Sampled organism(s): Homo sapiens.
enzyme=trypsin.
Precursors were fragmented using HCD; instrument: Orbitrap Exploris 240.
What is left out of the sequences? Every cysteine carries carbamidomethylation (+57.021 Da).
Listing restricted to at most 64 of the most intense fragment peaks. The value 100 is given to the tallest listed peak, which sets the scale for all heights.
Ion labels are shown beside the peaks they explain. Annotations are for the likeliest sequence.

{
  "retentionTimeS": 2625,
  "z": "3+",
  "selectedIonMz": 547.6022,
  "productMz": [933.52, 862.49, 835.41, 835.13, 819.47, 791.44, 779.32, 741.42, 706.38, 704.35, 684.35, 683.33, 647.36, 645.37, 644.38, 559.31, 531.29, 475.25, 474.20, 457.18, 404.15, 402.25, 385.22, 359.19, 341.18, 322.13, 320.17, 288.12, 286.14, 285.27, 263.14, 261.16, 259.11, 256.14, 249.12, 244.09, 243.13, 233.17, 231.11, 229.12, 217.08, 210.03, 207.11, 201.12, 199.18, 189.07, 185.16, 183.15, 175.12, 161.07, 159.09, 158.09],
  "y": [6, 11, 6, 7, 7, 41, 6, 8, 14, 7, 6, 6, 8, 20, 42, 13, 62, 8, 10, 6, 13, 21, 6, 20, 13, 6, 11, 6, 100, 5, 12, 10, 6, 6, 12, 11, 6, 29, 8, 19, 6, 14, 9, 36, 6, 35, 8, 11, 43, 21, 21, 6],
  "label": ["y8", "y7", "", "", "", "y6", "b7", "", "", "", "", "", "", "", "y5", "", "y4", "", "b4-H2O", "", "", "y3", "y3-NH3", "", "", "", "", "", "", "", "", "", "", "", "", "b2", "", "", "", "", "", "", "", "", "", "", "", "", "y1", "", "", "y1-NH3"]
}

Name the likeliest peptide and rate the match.
ENFTSEAAFIENLR
Conf.: 99%

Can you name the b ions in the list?
b2 and b7.